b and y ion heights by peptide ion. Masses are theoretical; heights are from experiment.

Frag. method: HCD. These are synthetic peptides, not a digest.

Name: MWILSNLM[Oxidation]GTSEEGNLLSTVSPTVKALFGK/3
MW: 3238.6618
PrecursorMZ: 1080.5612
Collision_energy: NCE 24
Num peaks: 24
147.113 6 y1
204.134 9 y2
318.127 78 b2
351.203 6 y3
431.211 83 b3
524.313 13 y10++
544.295 27 b4
631.327 11 b5
667.888 10 y13++
745.370 9 b6
858.454 18 b7
960.588 8 y9
1005.490 23 b8
1039.062 23 y20++
1047.620 27 y10
1089.586 12 y21++
1118.097 67 y22++
1191.615 61 y23++
1248.157 30 y24++
1305.178 46 y25++
1334.768 12 y13
1348.694 100 y26++
1405.236 67 y27++
1461.778 31 y28++

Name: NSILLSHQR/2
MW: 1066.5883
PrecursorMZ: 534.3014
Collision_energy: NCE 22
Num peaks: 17
175.119 4 y1
202.082 21 b2
303.178 13 y2
315.166 54 b3
377.222 9 y6++
428.250 29 b4
433.764 40 y7++
440.236 15 y3
477.280 21 y8++
527.268 64 y4
541.334 6 b5
628.366 3 b6
640.353 65 y5
753.437 100 y6
765.425 6 b7
866.521 24 y7
893.484 4 b8

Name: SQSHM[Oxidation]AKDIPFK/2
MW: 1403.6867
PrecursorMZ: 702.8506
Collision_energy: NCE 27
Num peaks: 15
147.113 40 y1
216.098 13 b2
303.130 10 b3
391.234 100 y3
504.318 69 y4
551.789 30 y9++
556.264 12 b10++
587.224 16 b5
595.305 28 y10++
619.345 13 y5
629.798 25 b11++
901.383 46 b8
965.512 22 y8
1014.467 68 b9
1258.589 23 b11

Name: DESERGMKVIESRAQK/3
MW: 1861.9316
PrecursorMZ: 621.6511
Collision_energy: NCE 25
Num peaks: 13
147.113 75 y1
245.077 34 b2
465.772 39 y8++
467.208 17 b8++
516.743 100 b9++
573.285 73 b10++
718.384 49 y6
794.891 21 b14++
809.938 33 y14++
831.468 69 y7
858.920 46 b15++
930.537 32 y8
933.409 42 b8

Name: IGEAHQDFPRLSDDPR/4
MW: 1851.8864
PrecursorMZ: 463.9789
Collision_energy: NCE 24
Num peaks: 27
171.113 4 b2
175.119 2 y1
254.629 1 b5++
272.172 100 y2
318.659 1 b6++
376.172 1 b7++
387.199 1 y3
449.221 1 y11+++
449.706 1 b8++
451.230 1 b12+++
478.251 1 y8++
489.572 1 b13+++
494.908 1 y12+++
508.251 1 b5
518.587 4 y13+++
527.915 23 b14+++
551.786 3 y9++
561.601 6 y14+++
576.283 1 b10++
580.608 59 y15+++
609.299 1 y10++
673.328 2 y11++
676.341 1 b12++
733.855 2 b13++
741.858 1 y12++
751.337 1 b7
777.376 1 y13++